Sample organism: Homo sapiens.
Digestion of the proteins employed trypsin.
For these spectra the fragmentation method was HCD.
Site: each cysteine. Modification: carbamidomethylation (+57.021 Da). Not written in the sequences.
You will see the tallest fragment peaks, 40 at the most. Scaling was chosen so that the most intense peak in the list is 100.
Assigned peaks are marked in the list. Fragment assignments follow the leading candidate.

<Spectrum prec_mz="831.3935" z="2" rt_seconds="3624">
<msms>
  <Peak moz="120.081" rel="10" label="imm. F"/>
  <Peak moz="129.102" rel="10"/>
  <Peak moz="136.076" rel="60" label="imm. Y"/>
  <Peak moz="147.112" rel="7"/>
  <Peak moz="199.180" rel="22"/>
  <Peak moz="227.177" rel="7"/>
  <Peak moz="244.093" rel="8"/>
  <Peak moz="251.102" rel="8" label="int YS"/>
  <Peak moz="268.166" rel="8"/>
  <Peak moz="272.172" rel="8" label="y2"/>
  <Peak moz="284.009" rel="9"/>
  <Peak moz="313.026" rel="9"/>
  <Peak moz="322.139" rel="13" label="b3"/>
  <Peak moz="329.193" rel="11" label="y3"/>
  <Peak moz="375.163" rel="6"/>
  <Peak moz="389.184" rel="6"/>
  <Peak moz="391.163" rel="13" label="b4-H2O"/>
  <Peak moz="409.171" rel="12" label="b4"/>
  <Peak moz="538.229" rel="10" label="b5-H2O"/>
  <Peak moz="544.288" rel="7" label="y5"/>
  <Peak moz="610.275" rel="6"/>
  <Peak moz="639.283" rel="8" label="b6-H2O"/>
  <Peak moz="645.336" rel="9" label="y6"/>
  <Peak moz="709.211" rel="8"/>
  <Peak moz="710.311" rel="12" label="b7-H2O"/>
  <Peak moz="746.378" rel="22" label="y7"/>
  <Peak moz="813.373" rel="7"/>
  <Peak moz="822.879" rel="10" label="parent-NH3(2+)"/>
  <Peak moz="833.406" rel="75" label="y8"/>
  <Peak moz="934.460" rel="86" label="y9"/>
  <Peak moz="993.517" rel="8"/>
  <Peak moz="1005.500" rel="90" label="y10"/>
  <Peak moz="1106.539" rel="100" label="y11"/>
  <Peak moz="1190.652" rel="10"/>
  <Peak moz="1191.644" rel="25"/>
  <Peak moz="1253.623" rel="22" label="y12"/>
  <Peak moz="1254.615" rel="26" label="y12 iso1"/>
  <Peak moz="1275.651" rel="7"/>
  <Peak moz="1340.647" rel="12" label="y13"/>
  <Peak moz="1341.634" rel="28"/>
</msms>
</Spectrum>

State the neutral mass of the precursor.
1660.772 Da; that is (m/z − 1.00728) times 2.

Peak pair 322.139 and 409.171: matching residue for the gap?
The two peaks differ by 87.032; this matches serine (S), residue mass 87.032.

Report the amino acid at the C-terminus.
Arginine, written R.

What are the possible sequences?
1) TGYSFTATSTTSQGPR - 0.99